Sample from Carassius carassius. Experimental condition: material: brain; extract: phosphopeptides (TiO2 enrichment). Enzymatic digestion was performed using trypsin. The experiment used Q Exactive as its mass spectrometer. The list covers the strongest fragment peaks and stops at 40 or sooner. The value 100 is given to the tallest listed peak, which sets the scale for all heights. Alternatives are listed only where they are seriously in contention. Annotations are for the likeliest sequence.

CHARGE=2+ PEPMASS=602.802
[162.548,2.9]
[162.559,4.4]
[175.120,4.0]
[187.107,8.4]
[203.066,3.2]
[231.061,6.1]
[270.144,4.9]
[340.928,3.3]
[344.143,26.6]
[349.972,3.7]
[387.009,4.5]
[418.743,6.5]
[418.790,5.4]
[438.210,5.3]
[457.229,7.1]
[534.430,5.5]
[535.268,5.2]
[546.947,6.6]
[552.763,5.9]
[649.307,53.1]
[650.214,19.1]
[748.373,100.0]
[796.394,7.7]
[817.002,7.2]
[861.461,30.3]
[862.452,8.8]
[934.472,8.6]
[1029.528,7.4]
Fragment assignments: 175.120: y1 +R; 535.268: y4 +SLC[+57.0215]; 649.307: y5 +N; 748.373: y6 +V; 861.461: y7 +L; 231.061: b2 +DD; 344.143: b3 +L; 457.229: b4 +L; 203.066: a2
Match: DDLLVNSLC[+57.0215]R (99%)
PTMs: carbamidomethylation on C9 | Backbone bonds with an ion: 6 of 9 | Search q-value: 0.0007 | From protein: Transmembrane protein 94-like isoform X1 (LOC113064165, A0A6P6M1H1) | Protein positions: 453-462 | Precursor neutral mass: 1203.589 Da